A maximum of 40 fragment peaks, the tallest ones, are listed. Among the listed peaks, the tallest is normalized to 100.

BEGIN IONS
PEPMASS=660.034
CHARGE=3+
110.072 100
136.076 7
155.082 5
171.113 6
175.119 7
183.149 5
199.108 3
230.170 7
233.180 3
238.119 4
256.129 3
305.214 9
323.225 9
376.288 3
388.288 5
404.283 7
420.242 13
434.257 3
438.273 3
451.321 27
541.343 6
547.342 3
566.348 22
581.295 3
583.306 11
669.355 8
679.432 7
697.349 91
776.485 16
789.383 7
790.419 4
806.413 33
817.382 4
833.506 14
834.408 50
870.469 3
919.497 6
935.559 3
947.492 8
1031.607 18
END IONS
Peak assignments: y(1) +K[TMTpro] = 451.321, y(2) +D = 566.348, y(3) +L = 679.432, y(4) +P = 776.485, y(5) +G = 833.506, y(7) +PT = 1031.607, b(1) +[TMTpro]-D = 420.242, b(2) +Y = 583.306, b(3) +N = 697.349, b(4) +H = 834.408, b(5) +L = 947.492, b(4)-NH3 = 817.382, a(3) = 669.355, a(4) = 806.413, a(5) = 919.497, internal GP = 155.082, internal PT-CO = 171.113, internal PT = 199.108, internal PTG-H2O = 238.119, internal PTG = 256.129, internal PTGPLD = 581.295, imm(H) = 110.072, imm(Y) = 136.076, intact tag = 305.214
Peptide candidates:
#1 [TMTpro]-DYNHLPTGPLDK[TMTpro] - almost certain, 99%
Molecular formula: C77[13C]14H142N18[15N]4O26 | Monoisotopic mass: 1977.0817 Da | Bonds covered: 10 of 11 | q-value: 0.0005 | Protein match: ATP synthase subunit s, mitochondrial (DMAC2L, Q99766) | Location: 73-84 | Species: Homo sapiens | Precursor neutral mass: 1977.080 Da | Residues the ladder does not order: P6-T7

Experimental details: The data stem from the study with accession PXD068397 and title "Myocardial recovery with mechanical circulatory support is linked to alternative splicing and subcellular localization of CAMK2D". This sample is of Homo sapiens origin. Proteins were subjected to digestion with trypsin. Instrument used: Q Exactive HF-X. Fragment m/z values are singly charged equivalents where a charge could be assigned, and as recorded otherwise.